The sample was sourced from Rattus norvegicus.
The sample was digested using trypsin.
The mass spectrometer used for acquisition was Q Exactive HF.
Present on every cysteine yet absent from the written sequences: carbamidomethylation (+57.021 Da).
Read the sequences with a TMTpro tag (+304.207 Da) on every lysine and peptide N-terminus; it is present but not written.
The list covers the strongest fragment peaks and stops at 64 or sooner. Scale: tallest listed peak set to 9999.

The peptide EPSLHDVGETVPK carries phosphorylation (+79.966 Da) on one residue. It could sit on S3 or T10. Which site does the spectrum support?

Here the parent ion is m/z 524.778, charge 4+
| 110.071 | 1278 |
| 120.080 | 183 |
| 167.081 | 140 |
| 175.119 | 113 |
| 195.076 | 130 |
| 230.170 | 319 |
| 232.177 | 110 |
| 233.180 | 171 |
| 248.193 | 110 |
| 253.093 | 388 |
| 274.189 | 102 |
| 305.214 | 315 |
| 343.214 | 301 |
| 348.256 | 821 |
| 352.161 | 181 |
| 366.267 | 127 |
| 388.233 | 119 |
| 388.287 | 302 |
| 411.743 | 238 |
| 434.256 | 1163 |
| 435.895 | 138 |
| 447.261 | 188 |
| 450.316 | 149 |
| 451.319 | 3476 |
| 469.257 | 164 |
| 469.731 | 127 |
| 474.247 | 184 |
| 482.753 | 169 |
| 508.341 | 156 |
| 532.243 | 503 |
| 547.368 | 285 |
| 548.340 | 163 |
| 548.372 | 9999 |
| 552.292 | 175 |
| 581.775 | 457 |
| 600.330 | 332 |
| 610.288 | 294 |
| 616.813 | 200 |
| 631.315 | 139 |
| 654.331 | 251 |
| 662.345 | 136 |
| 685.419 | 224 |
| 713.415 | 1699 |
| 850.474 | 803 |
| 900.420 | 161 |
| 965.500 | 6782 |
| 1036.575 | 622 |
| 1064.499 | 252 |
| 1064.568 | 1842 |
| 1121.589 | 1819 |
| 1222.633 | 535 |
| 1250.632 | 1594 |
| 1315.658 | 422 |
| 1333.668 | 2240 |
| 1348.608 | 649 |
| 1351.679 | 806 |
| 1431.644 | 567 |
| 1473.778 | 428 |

The modification is on S3: EPS(+79.97)LHDVGETVPK. S3 fits b6^2+ at 532.243, b7^2+ at 581.775 and b9 at 1348.608; the alternative, T10, fails to.

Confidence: 99%
Peak identities: 451.319: y1, 548.372: y2, 434.256: b1, 532.243: b6^2+, 581.775: b7^2+, 610.288: b8^2+, 1348.608: b9, 600.330: b3-98, 713.415: b4-98, 850.474: b5-98, 965.500: b6-98, 1064.568: b7-98, 1121.589: b8-98, 1250.632: b9-98, 1351.679: b10-98, 1431.644: b10-18, 253.093: int HD, 352.161: int HDV, 110.071: imm. H, 305.214: intact tag